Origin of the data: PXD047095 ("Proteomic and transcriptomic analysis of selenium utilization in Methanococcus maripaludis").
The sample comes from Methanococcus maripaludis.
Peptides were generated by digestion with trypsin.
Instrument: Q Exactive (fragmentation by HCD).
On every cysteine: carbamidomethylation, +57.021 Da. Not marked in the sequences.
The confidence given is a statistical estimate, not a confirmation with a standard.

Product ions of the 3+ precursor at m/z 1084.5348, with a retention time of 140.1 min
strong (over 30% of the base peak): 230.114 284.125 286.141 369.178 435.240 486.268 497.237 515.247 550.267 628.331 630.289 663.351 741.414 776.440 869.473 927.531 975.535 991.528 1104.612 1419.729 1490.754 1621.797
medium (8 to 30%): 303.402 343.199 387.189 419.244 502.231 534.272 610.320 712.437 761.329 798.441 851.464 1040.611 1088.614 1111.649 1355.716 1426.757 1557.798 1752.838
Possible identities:
1. DAVTQILGAPADFAQMMADEAISQILDLM[+15.9949]R as its M+1 isotope (0.98)
Molecular formula: C139H228N36O47S3
Theoretical neutral mass: 3249.5720 Da
Bonds covered: 17 of 29
Protein's organism: Methanococcus maripaludis
Precursor neutral mass: 3250.583 Da (M+1 peak)
Assignments:
550.267  y4
991.528  y8
628.331  b6
869.473  b9
927.531  y8-CH4SO
486.268  y4-CH4SO
284.125  internal PAD
286.141  b3
630.289  internal PADFAQ
663.351  y5
741.414  b7
435.240  y3
515.247  b5
1104.612  y9
1621.797  y14
230.114  internal TQ
1490.754  y13
369.178  b4-H2O
1419.729  y12
776.440  y6
497.237  b5-H2O
712.437  y6-CH4SO
798.441  b8
502.231  internal PADFA
387.189  b4
343.199  internal TQI
1040.611  y9-CH4SO
1557.798  y14-CH4SO
1752.838  y15
851.464  b9-H2O
1355.716  y12-CH4SO
1111.649  y10-CH4SO
1426.757  y13-CH4SO
610.320  b6-H2O